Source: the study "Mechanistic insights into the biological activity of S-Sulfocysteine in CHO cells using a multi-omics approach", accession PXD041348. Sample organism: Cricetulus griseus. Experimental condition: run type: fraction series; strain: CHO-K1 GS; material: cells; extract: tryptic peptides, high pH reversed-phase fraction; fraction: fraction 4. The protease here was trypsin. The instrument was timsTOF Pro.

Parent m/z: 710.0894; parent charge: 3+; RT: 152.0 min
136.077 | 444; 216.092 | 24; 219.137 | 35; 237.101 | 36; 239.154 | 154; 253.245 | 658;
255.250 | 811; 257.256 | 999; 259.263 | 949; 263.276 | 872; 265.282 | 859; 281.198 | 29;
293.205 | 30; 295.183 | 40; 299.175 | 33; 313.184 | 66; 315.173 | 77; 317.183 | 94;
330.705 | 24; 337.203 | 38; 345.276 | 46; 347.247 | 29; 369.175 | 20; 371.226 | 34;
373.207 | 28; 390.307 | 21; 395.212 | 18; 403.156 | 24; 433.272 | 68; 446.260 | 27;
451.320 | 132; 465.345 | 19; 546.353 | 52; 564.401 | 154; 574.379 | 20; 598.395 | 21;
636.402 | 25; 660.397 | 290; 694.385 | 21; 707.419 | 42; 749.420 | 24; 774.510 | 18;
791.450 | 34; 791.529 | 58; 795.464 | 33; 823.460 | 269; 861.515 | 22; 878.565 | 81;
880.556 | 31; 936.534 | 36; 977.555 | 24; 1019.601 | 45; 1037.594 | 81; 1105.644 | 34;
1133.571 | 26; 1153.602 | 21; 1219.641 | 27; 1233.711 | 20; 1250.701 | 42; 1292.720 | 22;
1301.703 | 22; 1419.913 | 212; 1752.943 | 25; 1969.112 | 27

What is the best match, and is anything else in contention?
  [TMTpro]-QLNYLTNVSNLLK[TMTpro], 99%

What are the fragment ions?
136.077 is imm(Y); 433.272 is b1; 451.320 is y1; 546.353 is b2; 564.401 is y2; 660.397 is b3; 774.510 is y4-NH3; 791.529 is y4; 795.464 is a4; 823.460 is b4; 878.565 is y5; 936.534 is b5; 1037.594 is b6; 1250.701 is b8

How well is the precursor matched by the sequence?
Expected m/z 710.0922; deviation -4.0 ppm.

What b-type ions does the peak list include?
b1, b2, b3, b4, b5, b6 and b8.

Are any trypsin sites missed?
Missed sites: 0.